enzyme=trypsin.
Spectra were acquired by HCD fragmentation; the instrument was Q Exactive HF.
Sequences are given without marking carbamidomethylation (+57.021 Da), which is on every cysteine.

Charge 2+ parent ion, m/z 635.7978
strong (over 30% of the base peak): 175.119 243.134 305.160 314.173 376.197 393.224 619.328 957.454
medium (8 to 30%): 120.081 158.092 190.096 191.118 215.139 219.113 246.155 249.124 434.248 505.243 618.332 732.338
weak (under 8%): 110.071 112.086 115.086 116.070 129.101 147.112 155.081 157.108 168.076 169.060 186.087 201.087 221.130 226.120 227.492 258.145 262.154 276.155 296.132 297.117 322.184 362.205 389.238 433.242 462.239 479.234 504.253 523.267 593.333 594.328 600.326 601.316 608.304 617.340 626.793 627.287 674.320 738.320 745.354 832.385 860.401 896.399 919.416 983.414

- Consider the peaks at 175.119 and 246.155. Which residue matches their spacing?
  The two peaks differ by 71.036; this matches alanine (A), residue mass 71.037.

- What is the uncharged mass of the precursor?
  1269.581 Da, the result of (m/z minus 1.00728) times 2.

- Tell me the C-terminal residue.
  Arginine [R].

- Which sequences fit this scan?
  QGQPQGWQDAR
Probability correct: 99%

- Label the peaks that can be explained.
  y(1)+ +R: 175.119
y(2)+ +A: 246.155
y(6)+: 732.338
y(7)+ +Q: 860.401
y(8)+ +P: 957.454
y(8)++: 479.234
b(2)+ +QG: 186.087
y(1)-H2O+: 157.108
b(2)-H2O+: 168.076
b(2)-NH3+: 169.060
b(3)-H2O+: 296.132
b(3)-NH3+: 297.117
a(2)+: 158.092
precursor-H2O++: 626.793
precursor-NH3++: 627.287
R-NH3 immonium: 112.086

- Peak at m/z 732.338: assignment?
  The identity of the m/z 732.338 peak is y(6)+: the last 6 residues (GWQDAR), charge 1+.

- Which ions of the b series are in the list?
  b2.

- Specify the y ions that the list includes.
  y1, y2, y6, y7 and y8.